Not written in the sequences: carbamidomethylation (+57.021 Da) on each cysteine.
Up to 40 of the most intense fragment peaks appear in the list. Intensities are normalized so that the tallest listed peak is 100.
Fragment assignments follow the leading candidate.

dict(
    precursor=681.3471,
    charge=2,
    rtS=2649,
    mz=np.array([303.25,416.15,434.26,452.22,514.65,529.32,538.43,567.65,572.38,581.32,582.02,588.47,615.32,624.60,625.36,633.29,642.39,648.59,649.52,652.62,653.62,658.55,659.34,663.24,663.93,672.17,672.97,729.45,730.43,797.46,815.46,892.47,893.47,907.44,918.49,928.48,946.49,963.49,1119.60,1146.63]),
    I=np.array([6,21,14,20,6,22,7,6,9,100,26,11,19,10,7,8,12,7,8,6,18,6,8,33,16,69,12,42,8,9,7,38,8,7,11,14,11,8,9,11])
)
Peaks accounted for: 303.25 y2 +M[Oxidation]H; 416.15 y3 +I; 529.32 y4 +L; 642.39 y5 +L; 729.45 y6 +S; 892.47 y7 +Y; 963.49 y8 +A; 581.32 y10 2+ +PT; 633.29 b6; 946.49 b9 +SLL; 572.38 y10-H2O 2+; 452.22 b5-H2O; 615.32 b6-H2O; 815.46 b8-H2O; 928.48 b9-H2O; 918.49 a9; 672.17 prec-H2O 2+; 730.43 y6 isotope; 893.47 y7 isotope
Top candidate: EAPTAYSLLIM[Oxidation]H
Certainty: confident, 98%
Theoretical neutral mass: 1360.6697 Da | Explained intensity: 64% | Peptide ends: one end was not made by the enzyme | Order taken from the database: E1-A2, P3-T4, M11-H12

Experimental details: Experimental condition: run type: standard; material: synthetic tryptic peptide pool. Data were collected with CID fragmentation on Orbitrap Fusion ETD. Low-resolution MS/MS; allow 0.5 m/z on fragment masses. No biological sample was used; the peptides were synthesised.